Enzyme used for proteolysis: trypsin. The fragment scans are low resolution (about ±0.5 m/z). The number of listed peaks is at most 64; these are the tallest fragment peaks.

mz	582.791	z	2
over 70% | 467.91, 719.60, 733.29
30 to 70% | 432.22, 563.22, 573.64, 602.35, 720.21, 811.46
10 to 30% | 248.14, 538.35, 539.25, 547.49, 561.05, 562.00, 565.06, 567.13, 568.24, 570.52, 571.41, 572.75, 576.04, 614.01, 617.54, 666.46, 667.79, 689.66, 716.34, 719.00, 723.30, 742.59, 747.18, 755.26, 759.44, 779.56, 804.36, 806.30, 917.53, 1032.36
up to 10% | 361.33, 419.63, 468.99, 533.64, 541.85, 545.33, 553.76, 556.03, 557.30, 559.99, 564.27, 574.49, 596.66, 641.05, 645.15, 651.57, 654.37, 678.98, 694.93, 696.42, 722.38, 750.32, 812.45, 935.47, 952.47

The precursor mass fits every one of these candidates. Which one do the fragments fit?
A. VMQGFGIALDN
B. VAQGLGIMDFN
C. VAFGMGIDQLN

VMQGFGIALDN (A). Matching the b and y ions to the spectrum gives 11 for A, 3 for B and 3 for C.

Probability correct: 99%
Ion assignments: 248.14 y2; 361.33 y3; 432.22 y4; 545.33 y5; 563.22 b5; 564.27 b5 13C; 573.64 prec-H2O++; 602.35 y6; 716.34 b7-NH3; 733.29 b7; 804.36 b8; 806.30 y8; 917.53 b9; 1032.36 b10